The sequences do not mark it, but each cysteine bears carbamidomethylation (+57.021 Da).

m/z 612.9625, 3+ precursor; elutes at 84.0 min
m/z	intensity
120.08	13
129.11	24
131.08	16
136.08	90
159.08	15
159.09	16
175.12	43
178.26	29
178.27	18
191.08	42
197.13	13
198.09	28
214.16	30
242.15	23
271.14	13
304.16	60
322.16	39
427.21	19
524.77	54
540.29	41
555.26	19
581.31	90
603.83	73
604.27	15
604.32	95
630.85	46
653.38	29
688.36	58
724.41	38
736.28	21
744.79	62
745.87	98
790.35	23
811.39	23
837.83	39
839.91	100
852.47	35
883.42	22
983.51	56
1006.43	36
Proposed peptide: ASGMDDVIFSGSGNRPAR (99%)
Formula: C75H121N25O27S
Calculated mass: 1835.8584 Da
Mass error: +3.9 ppm
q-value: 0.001
Source protein: Chromosome partition protein Smc (smc, Q2KBH5)
Order not fixed by the main ion series: F9-A17
Peak assignments: y16++ (839.91), y14++ (745.87), y11++ (581.31), y13++ (688.36), y10++ (524.77), y12++ (630.85), y1+ (175.12), b3-H2O+ (198.09), y15++ (811.39), y17++ (883.42), a2+ (131.08), b2+ (159.08), immonium F (120.08)

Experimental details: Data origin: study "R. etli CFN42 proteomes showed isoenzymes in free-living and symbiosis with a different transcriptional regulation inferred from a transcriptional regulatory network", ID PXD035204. Species of origin: Rhizobium etli CFN 42. Conditions of this sample: strain: CFN42; material: bacteroids from root nodules; setting: symbiosis with Phaseolus vulgaris; time: 18 days post-inoculation. Digest: trypsin. Instrument = LTQ; fragmentation = HCD.